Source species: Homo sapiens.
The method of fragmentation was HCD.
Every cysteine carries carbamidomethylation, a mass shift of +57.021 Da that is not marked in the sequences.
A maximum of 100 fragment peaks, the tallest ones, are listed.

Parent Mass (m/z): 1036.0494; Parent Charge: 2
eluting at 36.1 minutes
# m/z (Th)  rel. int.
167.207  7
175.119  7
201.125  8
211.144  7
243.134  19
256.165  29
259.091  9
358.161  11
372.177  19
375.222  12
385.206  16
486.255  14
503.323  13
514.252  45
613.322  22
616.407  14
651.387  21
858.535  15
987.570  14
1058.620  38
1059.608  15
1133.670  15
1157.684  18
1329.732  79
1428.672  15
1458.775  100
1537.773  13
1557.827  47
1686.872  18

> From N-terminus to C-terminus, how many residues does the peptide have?
Length: 19 residues.

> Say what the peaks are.
* 375.222 = y3+ +LDK
* 503.323 = y4+ +K
* 616.407 = y5+ +L
* 858.535 = y7+ +LE
* 987.570 = y8+ +E
* 1058.620 = y9+ +A
* 1157.684 = y10+ +V
* 1329.732 = y12+ +GD
* 1458.775 = y13+ +E
* 1557.827 = y14+ +V
* 1686.872 = y15+ +E
* 256.165 = b3+ +AAL
* 385.206 = b4+ +E
* 514.252 = b5+ +E
* 613.322 = b6+ +V
* 486.255 = a5+
* 243.134 = internal LE
* 259.091 = internal EE
* 358.161 = internal EEV
* 372.177 = internal LEE

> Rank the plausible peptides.
1) AALEEVEGDVAELELKLDK [0.90]

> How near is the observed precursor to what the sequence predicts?
The expected m/z is 1036.0439, making the error +5.3 ppm.